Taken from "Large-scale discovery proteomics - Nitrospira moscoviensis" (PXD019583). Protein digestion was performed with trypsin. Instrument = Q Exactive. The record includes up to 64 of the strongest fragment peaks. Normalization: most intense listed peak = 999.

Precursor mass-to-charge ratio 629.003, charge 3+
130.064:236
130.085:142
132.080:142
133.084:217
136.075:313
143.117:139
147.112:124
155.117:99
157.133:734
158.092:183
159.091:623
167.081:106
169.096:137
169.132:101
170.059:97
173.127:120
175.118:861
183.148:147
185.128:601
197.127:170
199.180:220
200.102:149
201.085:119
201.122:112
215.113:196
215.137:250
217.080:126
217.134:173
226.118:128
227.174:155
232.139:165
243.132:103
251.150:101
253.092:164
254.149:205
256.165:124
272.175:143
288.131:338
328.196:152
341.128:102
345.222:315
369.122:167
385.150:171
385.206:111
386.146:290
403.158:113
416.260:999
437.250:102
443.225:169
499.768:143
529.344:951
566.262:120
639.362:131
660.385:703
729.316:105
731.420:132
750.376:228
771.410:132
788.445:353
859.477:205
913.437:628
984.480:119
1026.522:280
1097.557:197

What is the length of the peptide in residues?
Residue count: 17.

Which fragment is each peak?
175.118 y(1) +R, 232.139 y(2) +G, 345.222 y(3) +L, 416.260 y(4) +A, 529.344 y(5) +L, 660.385 y(6) +M, 788.445 y(7) +Q, 859.477 y(8) +A, 185.128 b(2) +LA, 256.165 b(3) +A, 385.206 b(4) +E, 750.376 b(7) +LHD, 913.437 b(8) +Y, 1026.522 b(9) +L, 1097.557 b(10) +A, 158.092 y(1)-NH3, 215.113 y(2)-NH3, 328.196 y(3)-NH3, 771.410 y(7)-NH3, 157.133 a(2), 200.102 int(AQ), 201.085 int(AE), 215.137 int(EL-CO), 243.132 int(EL), 251.150 int(LH), 253.092 int(HD), 136.075 Y immonium

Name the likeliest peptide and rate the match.
LAAELHDYLAQMLALGR, 0.99

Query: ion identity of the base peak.
The m/z 416.260 peak is y(4), meaning the last 4 residues (ALGR), charge 1+.

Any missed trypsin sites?
No.

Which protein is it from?
Oxygen sensor histidine kinase NreB (NITMOv2_2678, A0A0K2GDQ6), residues 168 to 184.

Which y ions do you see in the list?
y1, y2, y3, y4, y5, y6, y7 and y8.